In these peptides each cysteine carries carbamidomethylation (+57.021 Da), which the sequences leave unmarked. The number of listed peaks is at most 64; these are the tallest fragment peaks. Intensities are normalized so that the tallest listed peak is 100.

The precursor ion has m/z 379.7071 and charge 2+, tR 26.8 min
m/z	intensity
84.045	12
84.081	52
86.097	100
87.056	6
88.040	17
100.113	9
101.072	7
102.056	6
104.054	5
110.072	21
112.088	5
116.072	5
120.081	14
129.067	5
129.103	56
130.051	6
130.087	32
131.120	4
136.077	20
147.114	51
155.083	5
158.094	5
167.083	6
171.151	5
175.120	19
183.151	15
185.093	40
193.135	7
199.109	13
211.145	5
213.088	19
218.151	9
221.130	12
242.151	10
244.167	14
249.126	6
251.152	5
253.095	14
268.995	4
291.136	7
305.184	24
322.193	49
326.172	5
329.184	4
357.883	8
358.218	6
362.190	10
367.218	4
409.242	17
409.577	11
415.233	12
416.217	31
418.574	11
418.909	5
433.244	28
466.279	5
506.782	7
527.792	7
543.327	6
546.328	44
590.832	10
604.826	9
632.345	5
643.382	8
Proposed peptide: DPLQSAK (prob. 99%)
Modifications: none; Molecular formula: C32H55N9O12; Monoisotopic mass: 757.3970 Da; Error: +3.5 ppm; Share of listed intensity explained: 65%; Precursor neutral mass: 757.400 Da
Identified fragments:
84.045	12	imm. Q-NH3
84.081	52	imm. K-NH3
86.097	100	imm. L/I
87.056	6	?
88.040	17	a_1
100.113	9	?
101.072	7	imm. Q
102.056	6	?
104.054	5	?
110.072	21	?
112.088	5	?
116.072	5	?
120.081	14	?
129.067	5	?
129.103	56	y_1-H2O
130.051	6	?
130.087	32	y_1-NH3
131.120	4	?
136.077	20	?
147.114	51	y_1
155.083	5	?
158.094	5	?
167.083	6	?
171.151	5	?
175.120	19	?
183.151	15	internal PL-CO
185.093	40	a_2
193.135	7	?
199.109	13	?
211.145	5	internal PL
213.088	19	b_2
218.151	9	y_2
221.130	12	?
242.151	10	internal LQ
244.167	14	?
249.126	6	?
251.152	5	?
253.095	14	?
268.995	4	?
291.136	7	?
305.184	24	y_3
322.193	49	y_6++
326.172	5	b_3
329.184	4	internal LQS
357.883	8	?
358.218	6	?
362.190	10	?
367.218	4	?
409.242	17	?
409.577	11	?
415.233	12	y_4-H2O
416.217	31	y_4-NH3
418.574	11	?
418.909	5	?
433.244	28	y_4
466.279	5	?
506.782	7	?
527.792	7	?
543.327	6	?
546.328	44	y_5
590.832	10	?
604.826	9	?
632.345	5	?
643.382	8	y_6

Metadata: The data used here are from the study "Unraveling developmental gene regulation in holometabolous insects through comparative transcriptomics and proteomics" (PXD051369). In terms of species, the sample is from Bombyx mori. Sample conditions: material: whole animal; time: egg, freshly laid (white); stage: egg. Proteolytic enzyme: trypsin. Instrument: Orbitrap Exploris 480, HCD.